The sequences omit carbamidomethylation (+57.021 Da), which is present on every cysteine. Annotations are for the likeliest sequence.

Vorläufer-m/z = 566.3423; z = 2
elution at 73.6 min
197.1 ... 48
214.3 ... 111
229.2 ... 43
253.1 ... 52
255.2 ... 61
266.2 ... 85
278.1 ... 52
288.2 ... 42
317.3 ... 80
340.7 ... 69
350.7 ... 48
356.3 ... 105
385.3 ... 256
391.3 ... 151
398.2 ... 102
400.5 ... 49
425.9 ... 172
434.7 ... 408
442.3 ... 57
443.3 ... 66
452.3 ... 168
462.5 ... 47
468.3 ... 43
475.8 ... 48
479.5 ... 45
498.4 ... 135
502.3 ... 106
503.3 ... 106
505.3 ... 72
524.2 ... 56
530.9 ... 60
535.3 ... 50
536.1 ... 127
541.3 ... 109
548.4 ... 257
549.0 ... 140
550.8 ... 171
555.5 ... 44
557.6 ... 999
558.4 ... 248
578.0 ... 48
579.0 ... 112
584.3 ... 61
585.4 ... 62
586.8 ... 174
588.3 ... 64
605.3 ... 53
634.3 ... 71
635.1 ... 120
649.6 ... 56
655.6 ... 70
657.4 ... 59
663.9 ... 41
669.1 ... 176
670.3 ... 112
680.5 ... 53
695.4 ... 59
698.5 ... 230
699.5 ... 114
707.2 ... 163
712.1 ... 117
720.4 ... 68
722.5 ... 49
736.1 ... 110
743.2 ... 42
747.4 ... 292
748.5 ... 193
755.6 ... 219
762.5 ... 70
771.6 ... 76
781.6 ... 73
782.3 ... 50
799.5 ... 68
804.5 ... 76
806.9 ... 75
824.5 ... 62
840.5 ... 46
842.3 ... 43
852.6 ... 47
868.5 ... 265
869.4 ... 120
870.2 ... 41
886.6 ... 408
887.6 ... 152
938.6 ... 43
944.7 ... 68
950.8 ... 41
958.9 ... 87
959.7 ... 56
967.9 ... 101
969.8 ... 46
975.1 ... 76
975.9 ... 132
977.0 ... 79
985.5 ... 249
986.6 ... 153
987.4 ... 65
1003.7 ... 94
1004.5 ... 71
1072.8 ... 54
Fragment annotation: y7 at 747.4; b3 +RLD at 385.3; b4 +I at 498.4; b5 +S at 585.4; b6 +L at 698.5; b7 +T at 799.5; b8 +S at 886.6; b9 +V at 985.5; y2-NH3 at 229.2; b2-NH3 at 253.1; b6-H2O at 680.5; b7-H2O at 781.6; b8-H2O at 868.5; y4 or b8-H2O^2 at 434.7; prec-H2O^2 at 557.6; b6+i at 699.5; b8-H2O+i at 869.4; b8+i at 887.6; b9+i at 986.6
Possible identities:
  RLDISLTSVK (0.99)
Mods: none; Calculated mass: 1130.6659 Da; Bonds covered: 7 of 9; Species: Canis lupus; Precursor neutral mass: 1130.670 Da; Stretches of unproven order: R1-D3

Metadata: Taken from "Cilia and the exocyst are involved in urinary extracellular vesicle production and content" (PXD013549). The sample derives from Canis lupus familiaris. Sample details: strain: MDCK; material: extracellular vesicles from conditioned medium; medium: MEM with 5% exosome-depleted FBS; extract: ultracentrifugation pellet, tryptic digest. The digesting enzyme was trypsin. Instrument: LTQ Orbitrap Elite. The fragment scans are low resolution (about ±0.5 m/z).